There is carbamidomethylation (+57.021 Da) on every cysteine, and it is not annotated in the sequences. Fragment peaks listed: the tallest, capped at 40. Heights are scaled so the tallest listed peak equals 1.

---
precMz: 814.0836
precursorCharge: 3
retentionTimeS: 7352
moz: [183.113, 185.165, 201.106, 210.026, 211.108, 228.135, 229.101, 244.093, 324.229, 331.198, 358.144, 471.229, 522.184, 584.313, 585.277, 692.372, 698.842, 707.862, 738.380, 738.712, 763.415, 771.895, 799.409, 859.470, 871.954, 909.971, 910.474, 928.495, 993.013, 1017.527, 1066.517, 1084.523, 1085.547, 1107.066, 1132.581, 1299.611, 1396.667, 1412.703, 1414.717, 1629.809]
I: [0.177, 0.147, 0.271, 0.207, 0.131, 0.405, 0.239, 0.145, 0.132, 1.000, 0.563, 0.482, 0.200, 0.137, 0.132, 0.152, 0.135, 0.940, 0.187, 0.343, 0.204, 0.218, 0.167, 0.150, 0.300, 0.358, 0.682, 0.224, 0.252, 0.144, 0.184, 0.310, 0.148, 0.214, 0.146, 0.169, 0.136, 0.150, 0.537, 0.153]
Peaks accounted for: 331.198 -> y(3) +PSK | 859.470 -> y(7) | 1132.581 -> y(9) +SW | 1414.717 -> y(13) | 707.862 -> y(13)++ | 771.895 -> y(15)++ +GA | 1629.809 -> y(16) +S | 871.954 -> y(17)++ +I | 928.495 -> y(18)++ +L | 993.013 -> y(19)++ +E | 1107.066 -> y(21)++ +PM | 738.380 -> y(21)+++ | 228.135 -> b(2) +LN | 585.277 -> b(5) +PME | 211.108 -> b(2)-NH3 | 201.106 -> int. PM-CO | 229.101 -> int. PM | 358.144 -> int. PME | 471.229 -> int. PMEL | 584.313 -> int. PMELI | 738.712 -> y(21)+++ isotope
Shortlist:
* LNPMELISGAPGGASWWDKVPSK (prob. 90%)
Chemical formula: C111H170N28O32S; Precursor error: +1.4 ppm; Intensity explained: 64%; Backbone bonds with an ion: 10 of 22

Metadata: Enzymatic digestion was performed using trypsin. Mass spectrometer used: Q Exactive.